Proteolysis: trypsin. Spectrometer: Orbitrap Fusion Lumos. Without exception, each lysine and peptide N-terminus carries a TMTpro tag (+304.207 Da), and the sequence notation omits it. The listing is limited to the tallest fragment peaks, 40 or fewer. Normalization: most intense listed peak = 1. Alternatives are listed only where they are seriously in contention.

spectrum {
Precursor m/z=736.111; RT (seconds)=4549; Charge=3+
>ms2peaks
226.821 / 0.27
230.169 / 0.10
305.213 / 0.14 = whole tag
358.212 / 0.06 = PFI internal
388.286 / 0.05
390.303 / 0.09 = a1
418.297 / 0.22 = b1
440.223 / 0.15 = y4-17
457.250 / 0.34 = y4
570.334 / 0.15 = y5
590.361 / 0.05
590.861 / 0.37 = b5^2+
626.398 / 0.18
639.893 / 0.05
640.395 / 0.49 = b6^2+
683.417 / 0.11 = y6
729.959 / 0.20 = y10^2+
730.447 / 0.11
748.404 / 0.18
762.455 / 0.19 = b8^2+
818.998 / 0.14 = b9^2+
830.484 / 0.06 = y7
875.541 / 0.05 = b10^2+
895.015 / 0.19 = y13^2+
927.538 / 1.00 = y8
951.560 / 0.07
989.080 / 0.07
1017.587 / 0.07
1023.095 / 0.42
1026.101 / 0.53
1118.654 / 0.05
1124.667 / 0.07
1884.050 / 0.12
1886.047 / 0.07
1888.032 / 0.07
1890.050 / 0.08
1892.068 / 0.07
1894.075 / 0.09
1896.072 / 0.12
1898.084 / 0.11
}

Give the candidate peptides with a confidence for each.
ISQDKVPFILPANR
Reliability: 99%
Also possible: none in contention

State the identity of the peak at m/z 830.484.
You are looking at y7 at m/z 830.484, which corresponds to the last 7 residues (FILPANR), charge 1+.

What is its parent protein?
Uncharacterized protein (Bd0183, Q6MRA8), residues 79 to 92.